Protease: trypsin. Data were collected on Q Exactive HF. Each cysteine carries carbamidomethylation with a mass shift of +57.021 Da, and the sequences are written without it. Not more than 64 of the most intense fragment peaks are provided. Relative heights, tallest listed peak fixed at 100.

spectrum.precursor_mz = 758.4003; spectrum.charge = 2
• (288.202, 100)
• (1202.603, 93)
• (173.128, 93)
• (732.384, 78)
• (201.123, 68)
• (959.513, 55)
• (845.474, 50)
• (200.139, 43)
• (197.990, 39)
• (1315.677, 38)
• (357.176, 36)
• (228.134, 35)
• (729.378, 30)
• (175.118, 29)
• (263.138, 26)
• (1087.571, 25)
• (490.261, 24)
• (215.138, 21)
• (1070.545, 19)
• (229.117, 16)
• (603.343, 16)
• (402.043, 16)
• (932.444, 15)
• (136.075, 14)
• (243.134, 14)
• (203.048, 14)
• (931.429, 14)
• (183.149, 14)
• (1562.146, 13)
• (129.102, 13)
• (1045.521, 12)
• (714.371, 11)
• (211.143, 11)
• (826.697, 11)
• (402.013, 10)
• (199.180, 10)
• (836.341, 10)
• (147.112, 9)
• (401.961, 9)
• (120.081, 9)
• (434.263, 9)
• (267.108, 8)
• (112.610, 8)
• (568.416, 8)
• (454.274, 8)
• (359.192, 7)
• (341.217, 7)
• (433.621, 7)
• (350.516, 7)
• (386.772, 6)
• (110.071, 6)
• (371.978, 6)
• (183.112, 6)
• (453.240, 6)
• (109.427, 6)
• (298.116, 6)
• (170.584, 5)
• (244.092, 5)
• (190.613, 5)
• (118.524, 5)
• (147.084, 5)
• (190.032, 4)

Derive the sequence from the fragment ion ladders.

Given a precursor m/z of 758.4003 and a charge of 2+, the neutral mass equals 1514.786 Da.

The y ladder begins at 19.018 (water plus a proton) and is read from the C-terminus:
y1 175.118: +156.100 = R
y2 288.202: +113.084 = L/I
y4 490.261: +202.059 = tentatively A + M, or D + S, order unknown
y5 603.343: +113.082 = L/I
y6 732.384: +129.041 = E
y7 845.474: +113.090 = L/I
y8 959.513: +114.039 = N
y9 1087.571: +128.058 = Q
y10 1202.603: +115.032 = D
y11 1315.677: +113.074 = L/I
What is left from the last y ion to MH+: 200.12 = tentatively L/I + S, or T + V, order unknown

So far the sequence reads [200.12]LDQNLEL[202.059]LR, with masses in place of the unread parts. I and L are not distinguished.

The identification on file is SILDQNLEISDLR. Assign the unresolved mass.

SI weighs 200.116, for the gap of 200.12.
SD weighs 202.059, for the gap of 202.059.
The peptide's calculated mass is 1514.794 Da.

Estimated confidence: 99%
What each peak is: 288.202 -> y2, 1202.603 -> y10, 173.128 -> a2, 732.384 -> y6, 201.123 -> b2, 959.513 -> y8, 845.474 -> y7, 200.139 -> int(NL-CO), 1315.677 -> y11, 357.176 -> int(LDQ), 228.134 -> int(NL), 175.118 -> y1, 1087.571 -> y9, 490.261 -> y4, 215.138 -> int(LE-CO), 1070.545 -> y9-NH3, 229.117 -> int(LD), 603.343 -> y5, 243.134 -> int(LE), 714.371 -> y6-H2O, 183.112 -> b2-H2O, 244.092 -> int(DQ)